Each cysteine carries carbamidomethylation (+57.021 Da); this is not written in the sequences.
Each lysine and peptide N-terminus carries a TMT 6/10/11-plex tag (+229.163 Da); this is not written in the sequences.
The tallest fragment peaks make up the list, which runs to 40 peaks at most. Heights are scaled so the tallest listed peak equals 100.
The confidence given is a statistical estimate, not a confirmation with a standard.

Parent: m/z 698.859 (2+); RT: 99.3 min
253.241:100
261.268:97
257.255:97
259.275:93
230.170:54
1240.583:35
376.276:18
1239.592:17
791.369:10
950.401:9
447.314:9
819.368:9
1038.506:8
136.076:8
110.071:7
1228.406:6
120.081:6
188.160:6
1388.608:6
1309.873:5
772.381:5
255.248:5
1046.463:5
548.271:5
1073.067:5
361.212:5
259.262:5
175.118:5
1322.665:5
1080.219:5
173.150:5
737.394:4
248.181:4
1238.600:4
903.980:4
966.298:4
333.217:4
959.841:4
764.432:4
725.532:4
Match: EGCGWMAK - fairly confident, 90%
Modified residues: only the fixed ones
Chemical formula: C55[13C]8H99N13[15N]2O16S2
Calculated mass: 1395.7045 Da
Share of listed intensity explained: 18%
Bond coverage: 5 of 7
Organism: Mytilus galloprovincialis
Ion assignments:
- y1+, 376.28
- y2+, 447.31
- y4+, 764.43
- y7+, 1038.51
- b5+, 819.37
- b6+, 950.40
- a3+, 548.27
- a5+, 791.37
- cleaved tag, 230.17

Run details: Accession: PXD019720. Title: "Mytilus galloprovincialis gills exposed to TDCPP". organism=Mytilus galloprovincialis. Conditions of this sample: run type: fraction series; material: gills; mixed conditions: control, solvent control (acetone) and TDCPP 10 µg/L at 7 and 28 days; extract: high pH reversed-phase peptide fraction; fraction: fraction 5. The protease used was trypsin. Recorded on LTQ Orbitrap Elite.